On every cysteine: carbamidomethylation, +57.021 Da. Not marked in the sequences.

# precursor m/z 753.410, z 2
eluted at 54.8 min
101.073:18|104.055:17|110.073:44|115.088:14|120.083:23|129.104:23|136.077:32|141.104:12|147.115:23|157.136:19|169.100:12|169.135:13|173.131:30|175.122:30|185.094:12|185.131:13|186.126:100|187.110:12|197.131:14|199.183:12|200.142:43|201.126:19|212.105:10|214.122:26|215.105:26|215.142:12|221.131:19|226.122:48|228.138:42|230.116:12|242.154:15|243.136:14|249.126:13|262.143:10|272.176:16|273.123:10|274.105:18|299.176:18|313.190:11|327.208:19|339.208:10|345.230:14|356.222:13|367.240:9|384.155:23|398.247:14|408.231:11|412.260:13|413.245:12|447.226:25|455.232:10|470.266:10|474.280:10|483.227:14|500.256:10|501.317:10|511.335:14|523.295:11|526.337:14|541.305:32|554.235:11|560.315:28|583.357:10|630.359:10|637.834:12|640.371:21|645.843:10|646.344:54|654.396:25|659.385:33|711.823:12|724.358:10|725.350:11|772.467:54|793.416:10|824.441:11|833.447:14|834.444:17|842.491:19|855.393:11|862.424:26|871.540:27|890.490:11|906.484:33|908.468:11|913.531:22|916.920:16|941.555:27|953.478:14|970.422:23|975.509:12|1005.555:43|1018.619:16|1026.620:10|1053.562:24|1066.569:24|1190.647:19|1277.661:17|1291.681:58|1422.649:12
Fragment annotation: 147.115 y1; 262.143 y2; 447.226 y4; 560.315 y5; 659.385 y6; 772.467 y7; 871.540 y8; 1018.619 y9; 1190.647 y11; 1291.681 y12; 646.344 y12^2; 215.105 b2; 129.104 y1-H2O; 637.834 y12-NH3^2; 187.110 a2; 274.105 int DTG; 299.176 int INA; 327.208 int VIN; 398.247 int VINA; 120.083 immonium F
First choice: VDTGDFVIVINADK
Assignment confidence: 0.99
Modifications: none | Formula: C67H108N16O23 | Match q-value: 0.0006 | Precursor neutral mass: 1504.805 Da | Order not shown by the fragments: V1-D2, G4-D5, N11-A12

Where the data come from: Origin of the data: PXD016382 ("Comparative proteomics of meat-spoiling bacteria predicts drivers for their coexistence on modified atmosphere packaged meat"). Recorded for this sample: material: bacterial cells; medium: meat simulation medium; time: exponential growth phase. For digestion, trypsin was used. How were the spectra acquired? On Q Exactive HF-X, using HCD.